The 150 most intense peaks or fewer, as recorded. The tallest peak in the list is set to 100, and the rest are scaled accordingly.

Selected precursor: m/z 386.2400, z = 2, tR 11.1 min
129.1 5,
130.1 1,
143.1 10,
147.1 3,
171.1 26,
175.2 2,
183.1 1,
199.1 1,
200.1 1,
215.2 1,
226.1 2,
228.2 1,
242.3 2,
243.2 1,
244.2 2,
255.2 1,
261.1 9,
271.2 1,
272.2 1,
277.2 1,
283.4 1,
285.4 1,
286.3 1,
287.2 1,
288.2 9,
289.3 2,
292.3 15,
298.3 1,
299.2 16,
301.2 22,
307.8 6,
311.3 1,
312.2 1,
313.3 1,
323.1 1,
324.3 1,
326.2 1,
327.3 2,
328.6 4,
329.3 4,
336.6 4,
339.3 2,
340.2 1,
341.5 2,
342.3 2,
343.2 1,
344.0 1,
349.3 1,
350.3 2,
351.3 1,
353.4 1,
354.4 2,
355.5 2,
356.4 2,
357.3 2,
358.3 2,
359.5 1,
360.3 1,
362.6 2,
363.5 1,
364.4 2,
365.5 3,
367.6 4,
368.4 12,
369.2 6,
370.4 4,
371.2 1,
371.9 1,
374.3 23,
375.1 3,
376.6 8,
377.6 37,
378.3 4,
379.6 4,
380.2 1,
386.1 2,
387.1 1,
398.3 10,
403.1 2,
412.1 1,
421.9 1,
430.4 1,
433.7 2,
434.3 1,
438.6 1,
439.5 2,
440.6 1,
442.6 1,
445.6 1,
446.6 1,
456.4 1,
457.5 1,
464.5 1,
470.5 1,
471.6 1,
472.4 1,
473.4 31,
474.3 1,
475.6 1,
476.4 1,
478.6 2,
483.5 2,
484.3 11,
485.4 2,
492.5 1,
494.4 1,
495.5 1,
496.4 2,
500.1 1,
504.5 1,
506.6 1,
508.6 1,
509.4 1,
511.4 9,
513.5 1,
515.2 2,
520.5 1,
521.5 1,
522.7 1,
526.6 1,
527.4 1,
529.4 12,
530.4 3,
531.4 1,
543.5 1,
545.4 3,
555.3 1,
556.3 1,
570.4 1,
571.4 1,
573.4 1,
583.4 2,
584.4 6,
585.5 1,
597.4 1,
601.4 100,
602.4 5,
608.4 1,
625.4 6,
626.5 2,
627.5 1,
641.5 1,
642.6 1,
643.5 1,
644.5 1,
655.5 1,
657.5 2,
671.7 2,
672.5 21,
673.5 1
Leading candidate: VAQVINK, probability 0.99
Modifications: none
Elemental formula: C34H62N10O10
Monoisotopic mass: 770.4650 Da
Share of listed intensity explained: 59%
Cleavages seen: 6 of 6
Observed mass: 770.465 Da
Fragment annotation: 129.1 y(1)-H2O, 143.1 a(2), 147.1 y(1), 171.1 b(2), 244.2 y(2)-NH3, 261.1 y(2), 299.2 b(3), 301.2 y(5)(2+), 357.3 y(3)-NH3, 374.3 y(3), 377.6 precursor-H2O(2+), 398.3 b(4), 473.4 y(4), 474.3 y(4) isotope, 511.4 b(5), 584.4 y(5)-NH3, 585.5 y(5)-NH3 isotope, 601.4 y(5), 602.4 y(5) isotope, 625.4 b(6), 626.5 b(6) isotope, 672.5 y(6), 673.5 y(6) isotope

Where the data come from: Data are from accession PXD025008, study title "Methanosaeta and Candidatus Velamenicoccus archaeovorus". Experimental condition: run type: fraction series; organism: Methanosaeta and Candidatus Velamenicoccus archaeovorus (enrichment culture); material: cells; medium: methanogenic medium with limonene as carbon source; fraction: gel slice 10. Digestion enzyme: trypsin. Spectra were recorded on LTQ Orbitrap Velos using CID fragmentation. Fragments were measured at unit resolution, so match them within 0.5 m/z.